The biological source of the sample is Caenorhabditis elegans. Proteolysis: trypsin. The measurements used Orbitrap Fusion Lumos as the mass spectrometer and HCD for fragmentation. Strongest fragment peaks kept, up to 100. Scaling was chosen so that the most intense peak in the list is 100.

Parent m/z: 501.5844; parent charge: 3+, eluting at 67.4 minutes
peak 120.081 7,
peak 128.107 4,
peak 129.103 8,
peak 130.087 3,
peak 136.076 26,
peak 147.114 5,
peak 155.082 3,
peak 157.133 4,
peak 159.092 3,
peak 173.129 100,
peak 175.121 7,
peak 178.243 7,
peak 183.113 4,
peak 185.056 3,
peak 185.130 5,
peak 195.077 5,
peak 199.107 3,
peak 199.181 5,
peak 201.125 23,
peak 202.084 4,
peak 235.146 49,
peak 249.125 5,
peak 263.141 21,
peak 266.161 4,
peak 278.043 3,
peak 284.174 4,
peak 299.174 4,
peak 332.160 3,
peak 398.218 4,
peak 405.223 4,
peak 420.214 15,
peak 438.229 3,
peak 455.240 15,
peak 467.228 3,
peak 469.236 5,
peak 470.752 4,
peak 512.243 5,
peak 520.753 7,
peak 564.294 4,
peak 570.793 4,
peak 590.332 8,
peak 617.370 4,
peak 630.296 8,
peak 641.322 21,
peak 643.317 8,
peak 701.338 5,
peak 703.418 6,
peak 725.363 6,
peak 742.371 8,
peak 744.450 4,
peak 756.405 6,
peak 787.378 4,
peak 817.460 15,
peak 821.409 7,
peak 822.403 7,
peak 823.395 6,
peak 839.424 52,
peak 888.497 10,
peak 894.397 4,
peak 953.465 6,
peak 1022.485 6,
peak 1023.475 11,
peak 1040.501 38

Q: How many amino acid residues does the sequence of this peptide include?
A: The peptide is 13 residues long.

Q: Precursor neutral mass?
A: Multiplying (m/z − 1.00728) by 3 gives a neutral mass of 1501.731 Da.

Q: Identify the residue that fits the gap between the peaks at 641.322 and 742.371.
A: With a residue mass of 101.048, threonine (T) matches the gap of 101.049.

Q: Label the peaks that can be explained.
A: 147.114 y1; 284.174 y2; 398.218 y3; 455.240 y4; 641.322 y5; 742.371 y6; 839.424 y7; 420.214 y7(2+); 953.465 y8; 1040.501 y9; 520.753 y9(2+); 201.125 b2; 129.103 y1-H2O; 130.087 y1-NH3; 266.161 y2-H2O; 821.409 y7-H2O; 822.403 y7-NH3; 1022.485 y9-H2O; 1023.475 y9-NH3; 512.243 y9-NH3(2+); 183.113 b2-H2O; 173.129 a2; 202.084 int SN; 235.146 int VY-CO; 263.141 int VY; 136.076 immonium Y; 159.092 immonium W

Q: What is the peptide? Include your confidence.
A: TVYVSNPTWGNHK, 0.99